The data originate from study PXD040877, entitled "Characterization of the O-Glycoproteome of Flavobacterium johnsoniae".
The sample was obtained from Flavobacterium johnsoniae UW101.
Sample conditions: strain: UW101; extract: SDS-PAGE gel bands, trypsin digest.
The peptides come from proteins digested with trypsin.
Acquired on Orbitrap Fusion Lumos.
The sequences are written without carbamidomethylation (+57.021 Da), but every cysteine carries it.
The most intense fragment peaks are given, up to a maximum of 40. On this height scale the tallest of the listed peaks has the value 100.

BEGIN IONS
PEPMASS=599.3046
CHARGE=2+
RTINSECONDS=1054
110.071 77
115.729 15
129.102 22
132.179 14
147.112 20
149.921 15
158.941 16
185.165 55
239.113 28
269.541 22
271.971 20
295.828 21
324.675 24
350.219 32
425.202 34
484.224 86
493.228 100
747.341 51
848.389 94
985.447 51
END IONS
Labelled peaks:
147.112: y1 +K
425.202: y3 +YD
747.341: y6 +GQH
848.389: y7 +T
985.447: y8 +H
493.228: y8++
350.219: b3 +LVH
129.102: y1-H2O
484.224: y8-H2O++
185.165: a2
239.113: HT internal
110.071: immonium H
What it could be: {"LVHTGQHYDK": 0.99}
Mods: none
Chemical formula: C53H80N16O16
Mass error: +0.7 ppm
Intensity explained: 82%
Protein's organism: Flavobacterium johnsoniae
Measured neutral mass: 1196.595 Da
Order not fixed by the main ion series: L1-V2, G5-H7, Y8-D9